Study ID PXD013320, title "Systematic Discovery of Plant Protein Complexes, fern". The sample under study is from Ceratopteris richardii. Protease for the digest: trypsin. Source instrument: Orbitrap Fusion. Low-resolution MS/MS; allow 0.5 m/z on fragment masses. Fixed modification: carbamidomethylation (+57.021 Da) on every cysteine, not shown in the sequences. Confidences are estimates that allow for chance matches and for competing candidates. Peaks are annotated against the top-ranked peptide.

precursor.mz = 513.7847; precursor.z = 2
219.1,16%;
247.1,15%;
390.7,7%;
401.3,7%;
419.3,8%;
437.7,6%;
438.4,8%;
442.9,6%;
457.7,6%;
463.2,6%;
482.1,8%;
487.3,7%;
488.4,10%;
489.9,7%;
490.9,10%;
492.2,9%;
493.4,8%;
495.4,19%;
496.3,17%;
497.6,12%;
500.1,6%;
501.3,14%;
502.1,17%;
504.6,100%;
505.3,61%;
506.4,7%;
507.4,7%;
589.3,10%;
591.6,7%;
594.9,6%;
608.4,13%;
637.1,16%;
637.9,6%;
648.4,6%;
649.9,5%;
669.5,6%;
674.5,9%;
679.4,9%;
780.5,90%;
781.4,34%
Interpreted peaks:
- 438.4: y4
- 608.4: y6
- 679.4: y7
- 780.5: y8
- 390.7: y8 2+
- 247.1: b2
- 419.3: b4
- 589.3: b6
- 492.2: y5-NH3
- 401.3: b4-H2O
- 219.1: a2
- 648.4: a7
- 504.6: p-H2O 2+
- 781.4: y8 M+1
Peptide candidates:
1) FVTAVASFGK (prob. 90%)
PTMs: none; Chemical formula: C49H75N11O13; Theoretical neutral mass: 1025.5546 Da; Bonds covered: 4 of 9; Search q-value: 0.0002; Observed mass: 1025.555 Da